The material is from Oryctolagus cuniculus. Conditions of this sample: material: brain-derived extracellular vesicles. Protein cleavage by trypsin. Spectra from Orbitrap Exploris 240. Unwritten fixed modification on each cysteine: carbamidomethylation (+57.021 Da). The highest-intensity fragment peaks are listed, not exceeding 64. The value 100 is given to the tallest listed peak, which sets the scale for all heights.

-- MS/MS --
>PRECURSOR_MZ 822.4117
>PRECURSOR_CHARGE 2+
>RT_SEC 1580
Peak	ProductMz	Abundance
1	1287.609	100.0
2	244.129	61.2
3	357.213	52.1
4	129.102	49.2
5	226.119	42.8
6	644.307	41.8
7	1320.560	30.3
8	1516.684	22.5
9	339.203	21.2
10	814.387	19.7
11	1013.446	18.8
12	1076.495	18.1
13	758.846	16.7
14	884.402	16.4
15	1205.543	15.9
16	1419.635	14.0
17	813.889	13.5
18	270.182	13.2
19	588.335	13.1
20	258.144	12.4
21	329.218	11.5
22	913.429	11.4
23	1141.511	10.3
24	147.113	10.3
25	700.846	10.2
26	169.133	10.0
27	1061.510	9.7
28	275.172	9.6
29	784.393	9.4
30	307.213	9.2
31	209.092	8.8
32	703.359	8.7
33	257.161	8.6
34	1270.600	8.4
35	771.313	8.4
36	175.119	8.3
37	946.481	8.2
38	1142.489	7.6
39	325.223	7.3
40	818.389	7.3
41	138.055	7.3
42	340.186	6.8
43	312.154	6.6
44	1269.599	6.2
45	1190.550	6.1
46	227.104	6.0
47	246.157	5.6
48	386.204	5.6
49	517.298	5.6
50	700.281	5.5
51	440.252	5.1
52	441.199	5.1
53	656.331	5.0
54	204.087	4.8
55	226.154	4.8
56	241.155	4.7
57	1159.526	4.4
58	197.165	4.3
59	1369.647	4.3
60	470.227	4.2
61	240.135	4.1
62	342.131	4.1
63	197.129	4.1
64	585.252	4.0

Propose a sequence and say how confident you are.
DKIPEDKDDALEQK
Certainty: confident

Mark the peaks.
129.102: y1-H2O
147.113: y1
226.119: b2-H2O
227.104: b2-NH3
244.129: b2
257.161: y2-H2O
258.144: y2-NH3
275.172: y2
329.218: a3
339.203: b3-H2O
340.186: b3-NH3
342.131: int(PED)
357.213: b3
386.204: y3-H2O
470.227: int(PEDK)
517.298: y4
585.252: int(PEDKD)
588.335: y5
644.307: y11++
700.281: int(PEDKDD)
700.846: y12++
703.359: y6
813.889: parent-NH3++
814.387: parent-NH3++ iso1
818.389: y7
946.481: y8
1061.510: y9
1190.550: y10
1269.599: y11-H2O
1270.600: y11-H2O iso1
1287.609: y11
1369.647: b12